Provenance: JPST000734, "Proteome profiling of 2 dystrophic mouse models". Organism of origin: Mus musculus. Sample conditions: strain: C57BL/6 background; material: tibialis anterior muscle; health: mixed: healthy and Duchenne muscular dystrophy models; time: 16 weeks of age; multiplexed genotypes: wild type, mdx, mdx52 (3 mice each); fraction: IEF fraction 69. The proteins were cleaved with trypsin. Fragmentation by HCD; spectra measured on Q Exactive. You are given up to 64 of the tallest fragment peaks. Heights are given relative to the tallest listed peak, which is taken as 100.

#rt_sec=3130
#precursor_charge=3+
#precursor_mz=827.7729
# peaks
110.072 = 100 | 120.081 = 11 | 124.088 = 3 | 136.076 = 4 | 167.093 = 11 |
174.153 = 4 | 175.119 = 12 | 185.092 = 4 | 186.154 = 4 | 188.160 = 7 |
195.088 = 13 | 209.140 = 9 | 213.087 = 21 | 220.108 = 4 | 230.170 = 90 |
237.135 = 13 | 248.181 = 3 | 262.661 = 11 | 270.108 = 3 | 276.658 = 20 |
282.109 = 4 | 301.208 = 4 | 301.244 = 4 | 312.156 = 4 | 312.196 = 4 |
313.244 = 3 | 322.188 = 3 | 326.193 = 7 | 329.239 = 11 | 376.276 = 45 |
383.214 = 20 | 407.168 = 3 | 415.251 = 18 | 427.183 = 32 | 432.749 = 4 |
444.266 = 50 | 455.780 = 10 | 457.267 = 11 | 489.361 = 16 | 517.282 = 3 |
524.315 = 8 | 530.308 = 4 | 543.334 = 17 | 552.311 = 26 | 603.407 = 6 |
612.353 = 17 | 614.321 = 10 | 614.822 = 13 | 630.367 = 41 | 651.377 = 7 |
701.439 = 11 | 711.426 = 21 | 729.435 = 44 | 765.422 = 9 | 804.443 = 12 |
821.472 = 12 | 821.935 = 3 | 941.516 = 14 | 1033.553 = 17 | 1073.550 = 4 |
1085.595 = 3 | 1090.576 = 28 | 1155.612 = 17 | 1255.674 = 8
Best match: (tmt)-VDVSVPDVDVHGPDW(diox)NLK(tmt)
How sure: high
Other possibilities: none in contention
Mods: a TMT 6/10/11-plex tag on the N-terminus, dioxidation on W15 and a TMT 6/10/11-plex tag on K18
Molecular formula: C105[13C]8H175N25[15N]2O35
Calculated monoisotopic mass: 2480.2953 Da
Precursor mass error: +0.6 ppm
Intensity explained: 75%
Bond coverage: 14 of 17
Protein match: AHNAK nucleoprotein (Ahnak, E9Q616)
Taxon: Mus musculus
Precursor neutral mass: 2480.297 Da
Stretches of unproven order: P6-D7, V8-D9, P13-D14
Peak labels:
- 110.072: imm H
- 167.093: internal-HG-CO
- 185.092: internal-PD-CO
- 195.088: internal-HG
- 209.140: internal-VH-CO
- 213.087: internal-PD
- 230.170: cleaved tag
- 237.135: internal-VH
- 270.108: internal-GPD
- 301.244: a1
- 312.156: internal-VPD
- 329.239: b1
- 376.276: y1
- 407.168: internal-HGPD
- 427.183: internal-PDVD
- 444.266: b2
- 489.361: y2
- 517.282: y6²⁺
- 543.334: b3
- 603.407: y3
- 612.353: b4-H2O
- 614.321: y8²⁺
- 614.822: y8²⁺ iso1
- 630.367: b4
- 701.439: a5
- 711.426: b5-H2O
- 729.435: b5
- 804.443: y4-NH3
- 821.472: y4
- 941.516: b7
- 1033.553: y6
- 1073.550: y7-NH3
- 1090.576: y7
- 1155.612: b9